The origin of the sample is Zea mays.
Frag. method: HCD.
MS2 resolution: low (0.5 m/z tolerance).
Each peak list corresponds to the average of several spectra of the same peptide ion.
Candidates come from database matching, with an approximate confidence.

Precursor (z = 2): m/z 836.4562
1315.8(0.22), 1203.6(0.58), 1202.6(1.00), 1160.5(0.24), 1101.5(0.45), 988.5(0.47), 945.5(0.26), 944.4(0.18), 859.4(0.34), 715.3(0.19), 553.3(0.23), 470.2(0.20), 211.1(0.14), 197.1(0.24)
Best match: IDQITLEELEILDK
Estimated probability: 90%
Modified residues: none; Elemental formula: C74H126N16O27; Explained intensity: 77%; Cleavages seen: 5 of 13; Order not fixed by the main ion series: I1-Q3, E8-K14
Assignments: 211.1 = b2-H2O, 470.2 = b4, 553.3 = b5-H2O, 859.4 = y7, 988.5 = y8, 1101.5 = y9, 1202.6 = y10, 1203.6 = y10 13C, 1315.8 = y11